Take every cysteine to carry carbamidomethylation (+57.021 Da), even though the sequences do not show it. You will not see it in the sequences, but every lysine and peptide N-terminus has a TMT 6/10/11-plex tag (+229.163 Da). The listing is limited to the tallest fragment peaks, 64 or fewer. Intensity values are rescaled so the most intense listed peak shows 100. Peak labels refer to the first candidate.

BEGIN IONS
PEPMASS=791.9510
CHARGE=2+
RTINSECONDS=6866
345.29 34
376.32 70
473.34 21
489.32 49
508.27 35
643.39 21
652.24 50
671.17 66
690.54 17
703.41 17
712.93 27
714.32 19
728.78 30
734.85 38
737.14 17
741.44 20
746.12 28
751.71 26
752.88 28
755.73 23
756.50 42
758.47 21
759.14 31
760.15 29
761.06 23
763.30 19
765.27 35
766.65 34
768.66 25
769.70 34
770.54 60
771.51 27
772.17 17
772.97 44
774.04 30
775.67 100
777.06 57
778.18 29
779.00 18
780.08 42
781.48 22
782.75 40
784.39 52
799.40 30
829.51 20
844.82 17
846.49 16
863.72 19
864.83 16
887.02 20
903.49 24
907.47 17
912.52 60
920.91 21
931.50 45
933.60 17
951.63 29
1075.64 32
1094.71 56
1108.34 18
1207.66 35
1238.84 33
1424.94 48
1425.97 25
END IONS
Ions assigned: 376.32 y1 +K, 489.32 y2 +L, 799.40 y4 +FY, 912.52 y5 +L, 1075.64 y6 +Y, 1238.84 y7 +Y, 345.29 b1 +D, 508.27 b2 +Y, 784.39 b4 +YL, 931.50 b5 +F, 1207.66 b7 +YL, 781.48 y4-H2O, 643.39 a3, 903.49 a5, 782.75 prec-H2O^2
Likeliest peptide: DYYLFYLK
Confidence: 0.99
PTMs: only the fixed ones | Molecular formula: C74[13C]8H117N11[15N]2O18 | Mass error: +1.6 ppm | Cleavages seen: 7 of 7 | Protein: Methylenetetrahydrofolate reductase (NADPH) (MTHFR, P42898) | Measured neutral mass: 1581.887 Da

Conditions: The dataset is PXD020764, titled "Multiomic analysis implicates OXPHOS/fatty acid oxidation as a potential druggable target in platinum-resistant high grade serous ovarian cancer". Origin (species): Homo sapiens. Cell lysates digested, acetyl-lysine peptides enriched with an antibody, TMT-10plex labelled with a pooled bridge channel, analysed by LC-MS/MS on an Orbitrap Fusion. Experimental condition: material: cells; health: high grade serous ovarian cancer; extract: acetyl-lysine peptide enrichment (acetylome); multiplexed conditions: cell line pairs (platinum-sensitive and resistant), carboplatin 8 h, 24 h or vehicle, plus bridge channel. Enzyme: trypsin. Instrument: Orbitrap Fusion; fragmentation: CID. Fragments were measured at unit resolution, so match them within 0.5 m/z.